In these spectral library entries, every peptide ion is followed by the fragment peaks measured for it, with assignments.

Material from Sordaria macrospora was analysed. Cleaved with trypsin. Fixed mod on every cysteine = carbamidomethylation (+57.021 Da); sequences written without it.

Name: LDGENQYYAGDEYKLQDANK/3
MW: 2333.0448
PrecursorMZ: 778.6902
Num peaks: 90
170.044 2
173.056 7 int. DG
183.113 28
187.072 15 int. GE
201.123 30 a2
207.113 3 int. YA-CO
226.081 9 int. EN-H2O
226.119 8
229.118 38 b2
235.106 3 int. YA
239.897 2
243.108 27 int. NQ
244.093 10 int. EN
261.157 17 y2
264.133 4
266.077 2
267.542 2
268.130 2 b3-H2O
284.087 7 int. DGE-H2O
286.139 22 b3
299.139 18 int. YY-CO
301.113 12 int. GEN
302.099 13 int. DGE
318.141 2
327.133 11 int. YY
332.193 29 y3
354.141 3
369.174 8
373.134 2 int. AGDE
387.188 11 a4
389.143 3
397.171 3 b4-H2O
406.173 17 int. NQY
412.171 2
415.181 9 b4
416.141 5 int. DGEN
429.172 8 int. GENQ
447.219 22 y4
455.195 5
490.763 3
494.182 4
511.211 5 b5-H2O
527.175 5
529.220 5 b5
536.197 5
543.235 2
544.197 4
547.211 4
557.274 3 y5-H2O
558.256 5 y5-NH3
575.275 19 y5
592.232 4
640.255 11 b6-NH3
640.810 4 y11++
641.306 9
664.284 3
676.829 3
688.361 42 y6
757.856 7 y13++
758.365 20
787.488 3
799.426 3 y7-NH3
808.327 3
816.455 27 y7
820.349 4 b7
839.386 10 y14++
839.891 27
895.412 5
940.439 4
960.931 14
979.510 23 y8
1020.463 10
1053.969 14
1085.518 3
1091.541 3 y9-NH3
1102.969 4
1108.557 21 y9
1111.480 10 b10
1135.490 4
1206.526 4
1223.578 7 y10
1263.587 8 y11-NH3
1280.603 71 y11
1334.608 6 y12-NH3
1351.645 100 y12
1514.696 22 y13
1515.715 38
1677.775 5 y14
1678.749 20
1769.436 4
Confidence in the match: near certain, 99%